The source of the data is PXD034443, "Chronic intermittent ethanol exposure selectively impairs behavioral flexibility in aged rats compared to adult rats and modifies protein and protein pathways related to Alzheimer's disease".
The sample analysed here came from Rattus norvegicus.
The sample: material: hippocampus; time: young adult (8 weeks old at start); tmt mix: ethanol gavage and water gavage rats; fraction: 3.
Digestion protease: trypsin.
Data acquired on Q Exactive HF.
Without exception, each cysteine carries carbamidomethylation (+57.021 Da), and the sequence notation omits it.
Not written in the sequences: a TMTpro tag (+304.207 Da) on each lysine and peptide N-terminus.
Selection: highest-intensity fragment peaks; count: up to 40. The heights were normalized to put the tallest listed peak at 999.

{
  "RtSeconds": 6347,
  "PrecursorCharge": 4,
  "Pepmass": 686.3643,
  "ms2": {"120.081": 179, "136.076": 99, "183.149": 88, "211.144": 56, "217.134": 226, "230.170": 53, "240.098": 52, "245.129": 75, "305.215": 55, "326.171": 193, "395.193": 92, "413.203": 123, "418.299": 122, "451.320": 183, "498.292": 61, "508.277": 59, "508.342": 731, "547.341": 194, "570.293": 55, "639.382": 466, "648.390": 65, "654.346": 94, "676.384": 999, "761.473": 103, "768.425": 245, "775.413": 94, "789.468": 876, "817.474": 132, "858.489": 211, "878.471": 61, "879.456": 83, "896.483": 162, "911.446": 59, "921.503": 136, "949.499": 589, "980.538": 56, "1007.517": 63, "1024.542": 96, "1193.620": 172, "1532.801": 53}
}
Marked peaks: b3 (676.38) | b4 (789.47) | y2 (508.34) | b5 (949.50) | y3 (639.38) | y4 (768.43) | PF-CO internal (217.13) | b2 (547.34) | PLD internal (326.17) | y1 (451.32) | imm F (120.08) | b7 (1193.62) | y5 (896.48) | a5 (921.50) | PLDS internal (413.20) | b1 (418.30) | a4 (761.47) | y6 (1024.54) | PLDSLQ internal (654.35) | y11++ (775.41) | PL-CO internal (183.15) | y5-NH3 (879.46) | PF internal (245.13) | a3 (648.39) | y6-NH3 (1007.52) | y5-H2O (878.47) | PL internal (211.14) | whole tag (305.22) | PFPLD internal (570.29) | y11-NH3 (1532.80)
Shortlist:
1. LEELCPFPLDSLQQEMGK (confidence 0.99)
Molecular formula: C109[13C]14H198N24[15N]4O37S2 | Error: +0.6 ppm | Share of listed intensity explained: 88% | Cleavages seen: 12 of 17 | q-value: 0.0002 | Protein: 2-oxoadipate dehydrogenase complex component E1 (Dhtkd1, Q4KLP0) | Organism: Rattus norvegicus